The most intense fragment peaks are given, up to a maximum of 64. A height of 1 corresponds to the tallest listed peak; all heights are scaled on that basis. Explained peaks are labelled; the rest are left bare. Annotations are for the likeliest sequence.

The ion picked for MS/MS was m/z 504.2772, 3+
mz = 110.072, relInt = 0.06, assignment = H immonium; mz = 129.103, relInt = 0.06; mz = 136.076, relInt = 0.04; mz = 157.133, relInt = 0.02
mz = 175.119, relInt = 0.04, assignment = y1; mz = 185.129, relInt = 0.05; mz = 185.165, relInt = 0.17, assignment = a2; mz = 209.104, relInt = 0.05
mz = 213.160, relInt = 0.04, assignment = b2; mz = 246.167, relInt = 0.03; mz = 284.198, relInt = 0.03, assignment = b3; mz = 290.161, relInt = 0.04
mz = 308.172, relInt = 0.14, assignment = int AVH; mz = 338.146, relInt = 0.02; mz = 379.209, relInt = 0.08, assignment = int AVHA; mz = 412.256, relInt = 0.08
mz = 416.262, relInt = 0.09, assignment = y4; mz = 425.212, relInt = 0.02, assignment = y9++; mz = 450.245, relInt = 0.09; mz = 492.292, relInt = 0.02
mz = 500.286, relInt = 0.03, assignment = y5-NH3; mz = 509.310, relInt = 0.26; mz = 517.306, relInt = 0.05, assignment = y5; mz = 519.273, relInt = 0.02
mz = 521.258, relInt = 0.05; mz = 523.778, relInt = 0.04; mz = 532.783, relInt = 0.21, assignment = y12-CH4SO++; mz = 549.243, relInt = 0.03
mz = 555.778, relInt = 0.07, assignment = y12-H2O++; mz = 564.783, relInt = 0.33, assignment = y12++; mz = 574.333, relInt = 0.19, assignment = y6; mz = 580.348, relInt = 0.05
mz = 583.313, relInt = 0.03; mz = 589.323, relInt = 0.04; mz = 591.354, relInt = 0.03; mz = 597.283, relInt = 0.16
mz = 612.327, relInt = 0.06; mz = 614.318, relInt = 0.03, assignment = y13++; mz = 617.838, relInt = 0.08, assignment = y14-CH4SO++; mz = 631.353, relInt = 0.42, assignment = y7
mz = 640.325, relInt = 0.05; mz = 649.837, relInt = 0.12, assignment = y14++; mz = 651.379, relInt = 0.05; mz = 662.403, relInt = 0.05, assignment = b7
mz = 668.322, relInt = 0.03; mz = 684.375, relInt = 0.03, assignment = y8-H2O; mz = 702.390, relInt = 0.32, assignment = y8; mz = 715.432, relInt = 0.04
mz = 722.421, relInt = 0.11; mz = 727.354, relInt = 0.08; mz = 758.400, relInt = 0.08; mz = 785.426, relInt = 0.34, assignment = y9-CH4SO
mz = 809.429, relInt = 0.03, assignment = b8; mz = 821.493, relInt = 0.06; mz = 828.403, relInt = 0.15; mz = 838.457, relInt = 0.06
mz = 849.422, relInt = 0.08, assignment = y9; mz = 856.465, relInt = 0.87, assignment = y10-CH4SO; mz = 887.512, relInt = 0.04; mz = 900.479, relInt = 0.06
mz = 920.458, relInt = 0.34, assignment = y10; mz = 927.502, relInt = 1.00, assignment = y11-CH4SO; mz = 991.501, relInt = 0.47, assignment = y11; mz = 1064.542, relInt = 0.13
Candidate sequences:
  VIAVHAAM[+15.9949]AGGTGLAR - secure
Molecular formula: C64H111N21O19S | Mass error: +0.8 ppm | Share of listed intensity explained: 72% | Backbone bonds with an ion: 12 of 15 | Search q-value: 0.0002 | Protein: 1-deoxy-D-xylulose-5-phosphate synthase (PPAR00522_LOCUS18701, A0A7S0YPI9) | Protein positions: 472-487 | Order not fixed by the main ion series: V1-I2, G13-A15

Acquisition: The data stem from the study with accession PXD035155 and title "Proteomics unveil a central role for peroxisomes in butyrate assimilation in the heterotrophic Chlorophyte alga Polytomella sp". Taxon: Polytomella sp. SAG 198.80. Sample details: strain: SAG 198.80; material: cells; medium: HBP medium with butyrate (1 gC/L); time: exponential growth phase. The peptides result from digestion with trypsin. Instrument | Q Exactive HF.